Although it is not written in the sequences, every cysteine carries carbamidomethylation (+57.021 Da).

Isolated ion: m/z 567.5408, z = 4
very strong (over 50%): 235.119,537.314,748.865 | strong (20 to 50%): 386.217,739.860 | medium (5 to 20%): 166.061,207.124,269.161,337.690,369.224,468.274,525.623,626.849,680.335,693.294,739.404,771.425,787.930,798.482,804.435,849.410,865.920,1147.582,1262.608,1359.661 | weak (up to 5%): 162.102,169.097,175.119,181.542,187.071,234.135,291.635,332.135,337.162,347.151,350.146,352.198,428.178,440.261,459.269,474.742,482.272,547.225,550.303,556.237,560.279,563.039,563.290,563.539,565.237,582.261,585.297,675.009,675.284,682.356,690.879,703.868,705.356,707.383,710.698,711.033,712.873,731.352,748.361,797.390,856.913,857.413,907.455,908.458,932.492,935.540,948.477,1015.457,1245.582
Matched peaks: y1+ 175.119, y3+ 369.224, y4+ 440.261, y5+ 537.314, y5++ 269.161, y6++ 337.690, y7+ 771.425, y7++ 386.217, y11++ 626.849, y12++ 690.879, y13++ 739.404, y14++ 787.930, y14+++ 525.623, y19+++ 710.698, b2+ 235.119, b3+ 350.146, b5+ 565.237, b6+ 693.294, b6++ 347.151, b9+ 1015.457, b13++ 748.865, b14++ 797.390, b15++ 865.920, y3-NH3+ 352.198, b3-H2O+ 332.135, b5-H2O+ 547.225, b6-H2O+ 675.284, b13-H2O++ 739.860, b15-H2O++ 856.913, b15-NH3++ 857.413, a2+ 207.124, prec-H2O++++ 563.039, PA internal 169.097, PDSQ internal 428.178, PLRD internal 482.272, PDSQQ internal 556.237, PQPLRD internal 707.383, prec-H2O++++ 13C 563.290, prec-H2O++++ 13C2 563.539, y19+++ 13C 711.033
Shortlist:
  HPDSQQPPQPLRDPHPAPPR, confident
Mods: none
Theoretical neutral mass: 2266.1355 Da
Error: -0.6 ppm
Matched intensity: 76%

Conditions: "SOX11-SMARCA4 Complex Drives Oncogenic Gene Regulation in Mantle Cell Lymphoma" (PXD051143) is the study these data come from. Biological source: Homo sapiens. The sample: strain: JVM2; material: nuclear protein extract; genotype: BioID2-SOX11 fusion; treatment: doxycycline 0.1 ug/mL and biotin 50 uM; time: 24 h; extract: streptavidin pull-down of biotinylated proteins. Protease: trypsin. For these measurements the instrument was Orbitrap Fusion Lumos and fragmentation was done by HCD.